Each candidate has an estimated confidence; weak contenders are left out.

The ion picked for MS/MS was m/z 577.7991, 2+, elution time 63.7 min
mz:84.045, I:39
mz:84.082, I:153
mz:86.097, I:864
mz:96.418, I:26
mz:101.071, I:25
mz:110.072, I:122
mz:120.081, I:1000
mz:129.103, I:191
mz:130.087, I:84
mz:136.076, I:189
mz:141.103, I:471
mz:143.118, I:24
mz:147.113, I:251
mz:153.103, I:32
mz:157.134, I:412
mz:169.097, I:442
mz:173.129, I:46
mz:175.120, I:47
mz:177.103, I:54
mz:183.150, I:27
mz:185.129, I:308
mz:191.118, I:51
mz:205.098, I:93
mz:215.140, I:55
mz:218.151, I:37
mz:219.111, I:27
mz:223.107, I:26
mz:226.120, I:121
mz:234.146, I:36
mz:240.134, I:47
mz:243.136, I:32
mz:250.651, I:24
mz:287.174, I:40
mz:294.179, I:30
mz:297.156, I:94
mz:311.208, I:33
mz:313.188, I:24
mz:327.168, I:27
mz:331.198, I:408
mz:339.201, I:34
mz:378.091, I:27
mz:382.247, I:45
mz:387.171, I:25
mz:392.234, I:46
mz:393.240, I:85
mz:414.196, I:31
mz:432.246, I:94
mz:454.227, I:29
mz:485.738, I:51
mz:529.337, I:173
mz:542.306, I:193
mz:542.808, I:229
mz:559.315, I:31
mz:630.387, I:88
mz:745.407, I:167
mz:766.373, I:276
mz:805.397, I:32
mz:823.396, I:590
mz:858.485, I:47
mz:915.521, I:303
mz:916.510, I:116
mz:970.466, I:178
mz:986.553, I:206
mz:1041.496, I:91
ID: LAFGGGGYTPSK
Chance of being right: 0.99
Mass error: +5.9 ppm; Intensity explained: 58%; Bonds covered: 8 of 11; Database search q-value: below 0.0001; From protein: Dehydrogenase/reductase SDR family member 9 (Dhrs9, Q58NB6); Protein positions: 169-180; Protein's organism: Mus musculus; Order not fixed by the main ion series: G5-Y8
Assigned peaks: 84.082 [imm K-NH3], 86.097 [imm L/I], 120.081 [imm F], 129.103 [y1-H2O], 130.087 [y1-NH3], 136.076 [imm Y], 147.113 [y1], 157.134 [a2], 177.103 [internal-FG-CO], 185.129 [b2], 205.098 [internal-FG], 234.146 [y2], 313.188 [y3-H2O], 331.198 [y3], 432.246 [y4], 485.738 [y10^2+], 766.373 [y8], 823.396 [y9], 970.466 [y10], 1041.496 [y11]
Probably co-isolated: APAGIDTPLTAK (2+, m/z 577.83): 169.097 [b2], 218.151 [y2], 240.134 [b3], 297.156 [b4], 529.337 [y5], 630.387 [y6], 745.407 [y7], 915.521 [y9], 986.553 [y10]

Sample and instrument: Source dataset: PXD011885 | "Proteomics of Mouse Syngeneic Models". The sample was taken from Mus musculus. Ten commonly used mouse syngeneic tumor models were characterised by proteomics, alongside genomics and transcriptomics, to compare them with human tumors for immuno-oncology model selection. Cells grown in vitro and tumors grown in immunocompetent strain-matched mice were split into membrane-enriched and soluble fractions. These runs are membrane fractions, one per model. The sample: strain: RENCA; tumor type: renal cancer; extract: membrane-enriched fraction. The digesting enzyme was trypsin. For these measurements the instrument was Q Exactive and fragmentation was done by HCD.